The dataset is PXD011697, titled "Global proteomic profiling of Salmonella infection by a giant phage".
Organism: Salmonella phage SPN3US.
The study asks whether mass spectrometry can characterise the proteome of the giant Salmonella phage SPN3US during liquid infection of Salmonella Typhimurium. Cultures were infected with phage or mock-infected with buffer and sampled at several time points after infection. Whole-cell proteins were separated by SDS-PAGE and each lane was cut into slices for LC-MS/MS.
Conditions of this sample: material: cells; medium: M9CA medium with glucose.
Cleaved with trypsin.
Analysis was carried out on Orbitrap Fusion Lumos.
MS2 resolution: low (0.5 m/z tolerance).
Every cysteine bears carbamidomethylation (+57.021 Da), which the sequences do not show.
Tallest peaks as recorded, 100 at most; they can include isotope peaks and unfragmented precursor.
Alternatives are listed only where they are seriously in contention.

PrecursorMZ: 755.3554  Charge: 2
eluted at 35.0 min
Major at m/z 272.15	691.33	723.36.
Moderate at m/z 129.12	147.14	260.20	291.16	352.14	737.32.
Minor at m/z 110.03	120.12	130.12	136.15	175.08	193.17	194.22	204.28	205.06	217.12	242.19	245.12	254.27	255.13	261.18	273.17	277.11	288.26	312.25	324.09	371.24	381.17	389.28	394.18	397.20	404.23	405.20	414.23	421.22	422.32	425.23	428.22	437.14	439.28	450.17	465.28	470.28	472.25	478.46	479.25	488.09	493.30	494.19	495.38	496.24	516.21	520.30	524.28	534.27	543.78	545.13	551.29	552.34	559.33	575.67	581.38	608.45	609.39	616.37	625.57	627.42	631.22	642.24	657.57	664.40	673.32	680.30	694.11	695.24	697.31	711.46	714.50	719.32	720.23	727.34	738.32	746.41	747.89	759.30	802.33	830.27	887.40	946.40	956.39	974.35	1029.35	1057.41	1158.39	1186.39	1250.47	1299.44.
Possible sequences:
1. MIDRDQAGSM[+15.9949]ELK [probable, 90%]
Modifications: oxidation on M10; Molecular formula: C60H104N18O23S2; Mass error: -0.0 ppm; Bond coverage: 10 of 12; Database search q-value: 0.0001
Annotation:
mz,ion
129.12,y1-H2O
147.14,y1
217.12,a2
242.19,y2-H2O
245.12,b2
260.20,y2
371.24,y3-H2O
389.28,y3
516.21,b4
631.22,b5
680.30,y6
759.30,b6
802.33,a7
830.27,b7
887.40,b8
946.40,a9
956.39,b9-H2O
974.35,b9
1250.47,b11